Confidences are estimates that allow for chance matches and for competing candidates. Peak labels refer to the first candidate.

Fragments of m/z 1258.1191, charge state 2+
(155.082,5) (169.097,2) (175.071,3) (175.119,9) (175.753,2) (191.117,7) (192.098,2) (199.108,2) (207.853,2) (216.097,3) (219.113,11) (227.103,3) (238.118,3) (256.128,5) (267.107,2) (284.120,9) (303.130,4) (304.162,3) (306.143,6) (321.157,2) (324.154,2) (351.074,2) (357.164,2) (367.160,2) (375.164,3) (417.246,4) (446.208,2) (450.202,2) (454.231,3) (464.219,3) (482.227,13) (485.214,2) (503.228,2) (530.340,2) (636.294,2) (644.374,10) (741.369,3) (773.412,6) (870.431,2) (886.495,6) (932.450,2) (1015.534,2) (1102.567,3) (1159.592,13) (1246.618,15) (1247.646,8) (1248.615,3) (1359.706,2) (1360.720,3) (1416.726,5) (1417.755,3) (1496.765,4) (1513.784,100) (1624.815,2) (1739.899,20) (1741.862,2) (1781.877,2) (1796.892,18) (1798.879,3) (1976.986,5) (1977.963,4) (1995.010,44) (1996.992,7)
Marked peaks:
175.119,y1 +R
304.162,y2 +E
417.246,y3 +L
530.340,y4 +L
644.374,y5 +N
773.412,y6 +E
886.495,y7 +I
1015.534,y8 +E
1102.567,y9 +S
1159.592,y10 +G
1246.618,y11 +S
1359.706,y12 +L
1416.726,y13 +G
1513.784,y14 +P
1739.899,y16 +PE
870.431,y16^2
1796.892,y17 +G
1995.010,y19 +PT
219.113,b2 +AF
306.143,b3 +S
1496.765,y14-NH3
1624.815,y15-H2O
1976.986,y19-H2O
1977.963,y19-NH3
375.164,b4-H2O
503.228,b5-H2O
191.117,a2
155.082,internal-GP
175.071,internal-SS
199.108,internal-PT
216.097,internal-SQ
227.103,internal-PE
238.118,internal-PTG-H2O
256.128,internal-PTG
303.130,internal-SSQ
324.154,internal-PEP
1360.720,y12 iso1
Rank 1: AFSSQPTGPEPGLSGSEIENLLER (0.99)
Mods: none | Elemental formula: C108H171N29O40 | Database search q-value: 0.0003 | Protein match: Nuclear receptor-interacting protein 1 (NRIP1, P48552) | Residues: 686-709 | Observed mass: 2514.224 Da | Order not fixed by the main ion series: A1-F2, S4-Q5, P6-T7, P9-E10

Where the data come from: The sample is from Homo sapiens. Experimental condition: material: cells; extract: streptavidin pull-down of biotinylated proteins. Proteins were subjected to digestion with trypsin. Instrument for these spectra: Q Exactive HF. The peak lists were processed by MaxQuant, which moves fragments of known charge to their 1+ m/z.